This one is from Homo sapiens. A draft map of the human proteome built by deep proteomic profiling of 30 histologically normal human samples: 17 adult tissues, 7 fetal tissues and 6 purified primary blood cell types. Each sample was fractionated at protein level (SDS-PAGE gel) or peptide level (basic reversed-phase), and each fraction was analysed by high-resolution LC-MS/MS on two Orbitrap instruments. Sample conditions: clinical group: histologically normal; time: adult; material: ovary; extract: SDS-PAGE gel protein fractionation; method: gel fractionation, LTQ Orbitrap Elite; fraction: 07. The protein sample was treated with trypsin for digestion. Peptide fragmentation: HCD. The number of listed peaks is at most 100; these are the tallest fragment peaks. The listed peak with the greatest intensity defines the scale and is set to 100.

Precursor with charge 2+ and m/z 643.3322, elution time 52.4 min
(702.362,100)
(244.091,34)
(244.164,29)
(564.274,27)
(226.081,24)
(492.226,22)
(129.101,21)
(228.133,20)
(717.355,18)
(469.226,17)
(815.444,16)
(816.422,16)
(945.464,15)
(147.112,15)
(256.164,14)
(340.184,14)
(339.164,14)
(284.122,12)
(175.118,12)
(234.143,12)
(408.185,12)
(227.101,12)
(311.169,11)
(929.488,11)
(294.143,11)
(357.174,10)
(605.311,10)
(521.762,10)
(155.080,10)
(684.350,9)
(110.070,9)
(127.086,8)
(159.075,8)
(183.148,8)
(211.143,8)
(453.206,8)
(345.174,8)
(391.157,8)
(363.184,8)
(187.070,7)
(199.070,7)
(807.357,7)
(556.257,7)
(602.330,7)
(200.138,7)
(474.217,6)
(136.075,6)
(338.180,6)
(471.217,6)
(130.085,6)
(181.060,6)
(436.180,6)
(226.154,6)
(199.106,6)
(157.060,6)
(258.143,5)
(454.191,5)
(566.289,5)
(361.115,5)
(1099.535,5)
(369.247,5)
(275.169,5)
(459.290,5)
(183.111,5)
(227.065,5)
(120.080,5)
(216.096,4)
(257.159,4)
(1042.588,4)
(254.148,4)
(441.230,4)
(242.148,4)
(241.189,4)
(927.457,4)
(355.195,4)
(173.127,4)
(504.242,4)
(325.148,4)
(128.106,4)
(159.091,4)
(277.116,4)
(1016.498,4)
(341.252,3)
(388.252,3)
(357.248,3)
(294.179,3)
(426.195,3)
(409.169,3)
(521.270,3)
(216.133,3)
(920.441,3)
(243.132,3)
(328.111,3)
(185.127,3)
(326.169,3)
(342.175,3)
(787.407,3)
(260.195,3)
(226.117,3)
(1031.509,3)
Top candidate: ENLNIPIEESK, probability 99%
Chemical formula: C55H92N14O21
Theoretical neutral mass: 1284.6561 Da
Explained intensity: 45%
Bonds covered: 9 of 10
Protein match: Synaptonemal complex protein 1 (SYCP1, Q15431)
Order not shown by the fragments: E1-N2
Matched peaks:
| m/z | ion |
|---|---|
| 129.10 | y1-H2O |
| 130.09 | y1-NH3 |
| 147.11 | y1 |
| 216.10 | a2 |
| 216.13 | y2-H2O |
| 226.08 | b2-H2O |
| 227.07 | b2-NH3 |
| 234.14 | y2 |
| 244.09 | b2 |
| 339.16 | b3-H2O |
| 340.18 | internal PIE |
| 342.18 | internal NLN |
| 345.17 | y3-H2O |
| 357.17 | b3 |
| 363.18 | y3 |
| 453.21 | b4-H2O |
| 454.19 | b4-NH3 |
| 469.23 | internal PIEE |
| 471.22 | b4 |
| 474.22 | y4-H2O |
| 492.23 | y4 |
| 556.26 | internal PIEES |
| 566.29 | b5-H2O |
| 605.31 | y5 |
| 684.35 | y6-H2O |
| 702.36 | y6 |
| 815.44 | y7 |
| 929.49 | y8 |